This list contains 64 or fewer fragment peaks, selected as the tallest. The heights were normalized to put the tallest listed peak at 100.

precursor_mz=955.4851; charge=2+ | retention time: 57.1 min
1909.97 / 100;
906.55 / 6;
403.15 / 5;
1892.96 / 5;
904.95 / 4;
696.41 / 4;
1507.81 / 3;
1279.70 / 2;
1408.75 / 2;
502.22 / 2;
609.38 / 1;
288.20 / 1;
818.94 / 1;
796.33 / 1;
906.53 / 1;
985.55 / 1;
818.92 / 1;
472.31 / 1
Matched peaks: 1909.97 -> p; 906.55 -> y8; 403.15 -> b3; 696.41 -> y6; 1507.81 -> y14; 1279.70 -> y12; 1408.75 -> y13; 502.22 -> b4; 609.38 -> y5; 288.20 -> y2; 818.94 -> y15^2; 472.31 -> y4
Best hit: SWEVETTGNPLSHAILR
Confidence: 0.90
Molecular formula: C84H132N24O27
Monoisotopic mass: 1908.9694 Da
Error: -7.2 ppm
Backbone bonds with an ion: 9 of 16
Neutral mass: 1908.956 Da
Order not fixed by the main ion series: S1-W2, T6-N9, P10-L11, A14-I15, L16-R17

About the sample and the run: Digested with trypsin.